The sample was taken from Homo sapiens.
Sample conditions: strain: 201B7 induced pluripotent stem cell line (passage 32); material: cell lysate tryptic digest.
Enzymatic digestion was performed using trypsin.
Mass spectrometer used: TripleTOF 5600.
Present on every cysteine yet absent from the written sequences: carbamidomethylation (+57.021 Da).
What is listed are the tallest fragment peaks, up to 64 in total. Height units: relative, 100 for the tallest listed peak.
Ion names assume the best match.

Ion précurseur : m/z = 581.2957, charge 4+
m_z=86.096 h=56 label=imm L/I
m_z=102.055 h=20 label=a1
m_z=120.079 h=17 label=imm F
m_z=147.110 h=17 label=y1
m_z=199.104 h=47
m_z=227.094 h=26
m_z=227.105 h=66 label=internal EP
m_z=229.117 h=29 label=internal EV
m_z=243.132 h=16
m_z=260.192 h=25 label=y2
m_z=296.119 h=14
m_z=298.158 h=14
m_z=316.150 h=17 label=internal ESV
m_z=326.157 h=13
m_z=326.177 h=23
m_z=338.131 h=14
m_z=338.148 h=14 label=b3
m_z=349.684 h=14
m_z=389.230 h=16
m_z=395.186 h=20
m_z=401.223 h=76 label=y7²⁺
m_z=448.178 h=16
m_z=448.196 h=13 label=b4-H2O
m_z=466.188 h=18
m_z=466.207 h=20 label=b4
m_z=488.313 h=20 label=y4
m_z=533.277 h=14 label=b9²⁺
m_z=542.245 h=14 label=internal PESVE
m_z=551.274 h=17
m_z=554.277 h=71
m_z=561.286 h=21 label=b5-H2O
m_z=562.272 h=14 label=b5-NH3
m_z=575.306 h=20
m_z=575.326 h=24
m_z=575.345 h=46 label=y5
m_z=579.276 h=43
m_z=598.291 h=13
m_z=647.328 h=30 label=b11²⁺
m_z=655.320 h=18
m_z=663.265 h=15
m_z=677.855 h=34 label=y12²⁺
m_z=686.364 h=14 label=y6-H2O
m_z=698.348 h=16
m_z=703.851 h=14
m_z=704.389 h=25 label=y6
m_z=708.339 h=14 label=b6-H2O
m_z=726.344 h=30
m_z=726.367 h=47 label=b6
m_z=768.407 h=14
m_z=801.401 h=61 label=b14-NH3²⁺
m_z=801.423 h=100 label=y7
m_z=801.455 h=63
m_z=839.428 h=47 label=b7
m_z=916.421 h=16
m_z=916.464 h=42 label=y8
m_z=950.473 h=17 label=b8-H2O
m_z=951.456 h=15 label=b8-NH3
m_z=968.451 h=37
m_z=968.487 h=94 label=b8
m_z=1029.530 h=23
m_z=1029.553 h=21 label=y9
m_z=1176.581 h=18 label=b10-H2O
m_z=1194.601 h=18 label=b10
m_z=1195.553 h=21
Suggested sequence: EAHQLFLEPEVLDPESVELK
Posterior probability: 99%
Modifications: none
Calculated monoisotopic mass: 2321.1791 Da
Explained intensity: 61%
Bonds covered: 15 of 19
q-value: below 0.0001
Protein match: Flap endonuclease 1 (FEN1, P39748)
Position in protein: 278-297
Species: Homo sapiens
Precursor neutral mass: 2321.154 Da
Order taken from the database: E1-H3, L5-F6, V17-E18